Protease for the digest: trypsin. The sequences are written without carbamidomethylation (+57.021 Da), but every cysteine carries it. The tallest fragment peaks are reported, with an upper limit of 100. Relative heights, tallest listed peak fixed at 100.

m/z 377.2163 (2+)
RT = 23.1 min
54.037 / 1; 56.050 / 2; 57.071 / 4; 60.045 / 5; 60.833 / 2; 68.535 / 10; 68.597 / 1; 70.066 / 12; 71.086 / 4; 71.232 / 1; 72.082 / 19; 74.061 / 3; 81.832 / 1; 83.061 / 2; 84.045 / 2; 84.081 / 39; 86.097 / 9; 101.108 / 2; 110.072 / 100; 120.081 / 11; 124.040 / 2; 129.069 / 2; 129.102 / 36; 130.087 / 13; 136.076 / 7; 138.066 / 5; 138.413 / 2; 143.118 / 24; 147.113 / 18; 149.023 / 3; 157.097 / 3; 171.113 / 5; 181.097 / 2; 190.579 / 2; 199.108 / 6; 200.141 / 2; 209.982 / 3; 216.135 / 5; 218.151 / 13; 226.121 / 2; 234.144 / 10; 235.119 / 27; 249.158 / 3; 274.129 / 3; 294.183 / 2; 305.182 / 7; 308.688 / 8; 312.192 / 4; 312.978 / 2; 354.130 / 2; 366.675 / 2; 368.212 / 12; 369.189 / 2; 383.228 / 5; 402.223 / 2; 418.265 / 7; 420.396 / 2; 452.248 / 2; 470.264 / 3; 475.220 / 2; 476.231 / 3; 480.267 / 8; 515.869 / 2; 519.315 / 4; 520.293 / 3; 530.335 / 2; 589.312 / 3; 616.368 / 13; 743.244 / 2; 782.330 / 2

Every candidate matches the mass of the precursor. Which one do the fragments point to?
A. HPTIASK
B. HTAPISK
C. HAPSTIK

Option A: HPTIASK. Compare the matched b and y ions: 9 for A, 5 for B and 3 for C.

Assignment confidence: confident
Peak assignments:
- 147.11: y(1)
- 234.14: y(2)
- 305.18: y(3)
- 418.27: y(4)
- 519.32: y(5)
- 616.37: y(6)
- 308.69: y(6)++
- 235.12: b(2)
- 520.29: b(5)
- 129.10: y(1)-H2O
- 130.09: y(1)-NH3
- 216.14: y(2)-H2O
- 589.31: b(6)-H2O
- 368.21: prec-H2O++
- 171.11: internal PT-CO
- 181.10: internal PT-H2O
- 199.11: internal PT
- 294.18: internal PTI-H2O
- 312.19: internal PTI
- 383.23: internal PTIA
- 470.26: internal PTIAS
- 60.05: imm. S
- 70.07: imm. P
- 74.06: imm. T
- 84.08: imm. K-NH3
- 86.10: imm. L/I
- 101.11: imm. K
- 110.07: imm. H